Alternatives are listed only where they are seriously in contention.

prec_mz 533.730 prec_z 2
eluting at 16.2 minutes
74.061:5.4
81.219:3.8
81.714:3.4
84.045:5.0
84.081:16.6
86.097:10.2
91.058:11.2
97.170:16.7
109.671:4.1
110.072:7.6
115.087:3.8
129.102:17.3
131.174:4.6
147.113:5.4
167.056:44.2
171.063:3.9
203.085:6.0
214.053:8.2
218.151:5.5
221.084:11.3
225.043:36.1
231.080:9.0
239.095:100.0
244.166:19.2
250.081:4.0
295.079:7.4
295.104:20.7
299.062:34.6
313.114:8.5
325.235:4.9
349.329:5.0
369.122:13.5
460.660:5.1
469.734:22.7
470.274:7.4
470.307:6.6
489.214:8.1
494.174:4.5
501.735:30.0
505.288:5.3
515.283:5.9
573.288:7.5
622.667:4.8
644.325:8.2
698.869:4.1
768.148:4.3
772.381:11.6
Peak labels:
| m/z | ion |
|---|---|
| 84.045 | E-H2O immonium |
| 84.081 | K-NH3 immonium |
| 129.102 | y1-H2O |
| 147.113 | y1 |
| 231.080 | b2-CH4SO |
| 244.166 | y2 |
| 295.079 | b2 |
| 494.174 | b4 |
| 501.735 | precursor-CH4SO 2+ |
| 573.288 | y5 |
| 644.325 | y6 |
| 772.381 | y7 |
ID: M(+15.99)M(+15.99)QAEEAPK (fairly high)
Modified residues: oxidation on M1 and oxidation on M2 | Elemental formula: C42H71N11O17S2 | Calculated mass: 1065.4471 Da | Share of listed intensity explained: 24% | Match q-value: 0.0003

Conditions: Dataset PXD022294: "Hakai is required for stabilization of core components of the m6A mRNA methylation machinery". The specimen is from Drosophila melanogaster. The sample: strain: S2R+; material: cells; genotype: control knockdown (lacZ dsRNA). Proteolysis: trypsin. The fragmentation method was HCD, and the measurements were made on Q Exactive Plus.